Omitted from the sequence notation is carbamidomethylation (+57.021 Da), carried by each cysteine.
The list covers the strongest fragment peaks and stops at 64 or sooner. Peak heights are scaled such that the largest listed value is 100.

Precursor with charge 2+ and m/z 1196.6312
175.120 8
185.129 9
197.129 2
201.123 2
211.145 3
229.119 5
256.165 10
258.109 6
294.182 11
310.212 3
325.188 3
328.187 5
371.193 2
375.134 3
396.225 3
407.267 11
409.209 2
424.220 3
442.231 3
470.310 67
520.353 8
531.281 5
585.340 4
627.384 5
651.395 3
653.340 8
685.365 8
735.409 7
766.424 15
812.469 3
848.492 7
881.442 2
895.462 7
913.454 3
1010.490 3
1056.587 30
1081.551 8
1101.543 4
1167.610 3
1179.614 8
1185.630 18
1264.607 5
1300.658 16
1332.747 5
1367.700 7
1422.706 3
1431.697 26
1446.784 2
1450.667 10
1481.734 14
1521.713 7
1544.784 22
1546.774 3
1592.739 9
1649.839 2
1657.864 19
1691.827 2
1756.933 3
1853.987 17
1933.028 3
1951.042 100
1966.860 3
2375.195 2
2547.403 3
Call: ALAADPPVLLMDEPFGAVDPVVR [98%]
PTMs: none
Molecular formula: C109H174N26O32S
Error: -1.2 ppm
Cleavages seen: 15 of 22
Precursor neutral mass: 2391.248 Da
Order not fixed by the main ion series: A1-L2, A4-D5, P14-F15, G16-V18, P20-V22
Annotation: 175.120 is y1, 185.129 is b2, 197.129 is internal PV, 256.165 is b3, 258.109 is internal AAD, 294.182 is internal PPV, 310.212 is internal PVL, 371.193 is internal LAAD, 407.267 is internal PPVL, 409.209 is internal DPPV, 424.220 is b5-H2O, 442.231 is b5, 470.310 is y4, 520.353 is internal PPVLL, 585.340 is y5, 651.395 is internal PPVLLM, 735.409 is b8, 812.469 is y8, 848.492 is b9, 1056.587 is y10, 1167.610 is y11-H2O, 1185.630 is y11, 1300.658 is y12, 1431.697 is y13, 1544.784 is y14, 1657.864 is y15, 1756.933 is y16, 1853.987 is y17, 1933.028 is y18-H2O, 1951.042 is y18

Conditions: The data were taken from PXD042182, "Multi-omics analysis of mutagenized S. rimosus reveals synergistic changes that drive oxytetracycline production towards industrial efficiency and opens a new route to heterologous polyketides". Species: Streptomyces rimosus subsp. rimosus. The sample: material: cells. The proteins had been digested by trypsin. Acquisition instrument: Q Exactive HF. Fragment peaks have been charge-reduced to 1+ wherever their charge could be determined.